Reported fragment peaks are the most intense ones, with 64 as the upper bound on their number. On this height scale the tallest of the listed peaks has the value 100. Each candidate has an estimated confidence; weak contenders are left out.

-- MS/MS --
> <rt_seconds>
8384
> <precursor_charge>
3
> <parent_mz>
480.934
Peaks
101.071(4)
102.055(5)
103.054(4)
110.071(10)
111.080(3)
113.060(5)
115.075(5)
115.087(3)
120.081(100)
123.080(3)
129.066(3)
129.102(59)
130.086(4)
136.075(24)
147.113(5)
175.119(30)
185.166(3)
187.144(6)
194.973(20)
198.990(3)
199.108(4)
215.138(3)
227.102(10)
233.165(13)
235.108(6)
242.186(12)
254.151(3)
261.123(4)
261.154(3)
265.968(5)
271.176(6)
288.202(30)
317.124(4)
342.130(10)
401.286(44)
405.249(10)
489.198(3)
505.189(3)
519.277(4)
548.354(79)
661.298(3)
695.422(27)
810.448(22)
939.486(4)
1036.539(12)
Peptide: IKYPEN(deam)FFILR
Est. probability: 60%
Competing matches: IKYPEN(deam)FFLLR, 40%
These differ only by I and L, which have the same mass.
Measured neutral mass: 1439.780 Da
Peaks accounted for for the leading candidate:
* 102.055 = E immonium
* 120.081 = F immonium
* 136.075 = Y immonium
* 175.119 = y1
* 199.108 = PE-CO internal
* 227.102 = PE internal
* 242.186 = b2
* 261.123 = YP internal
* 271.176 = y2-NH3
* 288.202 = y2
* 342.130 = PEN(deam) internal
* 401.286 = y3
* 405.249 = b3
* 489.198 = PEN(deam)F internal
* 505.189 = YPEN(deam) internal
* 548.354 = y4
* 695.422 = y5
* 810.448 = y6
* 939.486 = y7
* 1036.539 = y8

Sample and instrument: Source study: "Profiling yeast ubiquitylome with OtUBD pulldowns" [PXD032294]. This one is from Saccharomyces cerevisiae. Experimental condition: material: whole cell lysate, affinity pulldown eluate; medium: YPD; time: mid-exponential phase. Digestion enzyme: trypsin. Source instrument: Q Exactive.